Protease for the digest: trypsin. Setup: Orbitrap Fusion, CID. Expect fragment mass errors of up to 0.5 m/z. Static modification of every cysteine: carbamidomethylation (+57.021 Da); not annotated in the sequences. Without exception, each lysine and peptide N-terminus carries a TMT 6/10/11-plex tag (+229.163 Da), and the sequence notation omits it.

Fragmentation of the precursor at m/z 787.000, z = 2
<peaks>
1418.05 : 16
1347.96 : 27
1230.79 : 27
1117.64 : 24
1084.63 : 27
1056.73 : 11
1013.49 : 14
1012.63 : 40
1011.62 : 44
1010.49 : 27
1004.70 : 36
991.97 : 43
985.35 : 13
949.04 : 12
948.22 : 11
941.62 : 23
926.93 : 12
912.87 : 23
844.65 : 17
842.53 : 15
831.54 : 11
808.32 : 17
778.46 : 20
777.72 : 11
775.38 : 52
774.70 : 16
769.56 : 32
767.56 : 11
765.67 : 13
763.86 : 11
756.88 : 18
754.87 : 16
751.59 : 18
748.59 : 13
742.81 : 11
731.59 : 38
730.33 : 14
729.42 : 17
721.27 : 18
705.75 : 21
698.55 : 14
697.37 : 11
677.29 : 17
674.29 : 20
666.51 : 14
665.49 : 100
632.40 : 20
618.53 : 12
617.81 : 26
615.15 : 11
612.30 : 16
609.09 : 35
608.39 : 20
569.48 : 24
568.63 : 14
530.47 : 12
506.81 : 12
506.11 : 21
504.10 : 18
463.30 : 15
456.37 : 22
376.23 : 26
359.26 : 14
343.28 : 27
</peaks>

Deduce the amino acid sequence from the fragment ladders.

Converting the precursor at m/z 787.000 (2+) to neutral mass gives 1571.985 Da.

The y series is read from the C-terminus and starts from water plus a proton (19.018):
y1 376.23: +357.21 = K(+229.16)
y3 632.40: +256.17 = perhaps Q + Q
y4 731.59: +99.19 = V
y5 844.65: +113.06 = L/I
y6 1004.70: +160.05 = C(+57.02)
y7 1117.64: +112.94 = L/I
y8 1230.79: +113.15 = L/I
What is left from the last y ion to MH+: 342.20 = L/I with the terminal +229.16

b ladder, starting at 1.007 for a proton, read from the N-terminus:
b1 343.28: +342.27 = L/I with the terminal +229.16
b2 456.37: +113.09 = L/I
b3 569.48: +113.11 = L/I
b4 729.42: +159.94 = C(+57.02)
b5 842.53: +113.11 = L/I
b6 941.62: +99.09 = V
Spacing between the final b ion and MH+ minus water: 613.36 = a stretch of undetermined residues

The steps fix LLLCLV[256.17 Da]K, where a mass stands for residues that they leave open. L is written for L/I.

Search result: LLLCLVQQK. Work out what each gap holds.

256.17 = QQ (calculated 256.117)
Peptide mass: 1571.984 Da (calculated).

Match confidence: very high, 99%
Ion assignments:
y4 731.59
y6 1004.70
b1 343.28
y8 1230.79
y1 376.23
b3 569.48
y7 1117.64
b6 941.62
b2 456.37
y3 632.40
b4 729.42
y5 844.65
b5 842.53
y1-NH3 359.26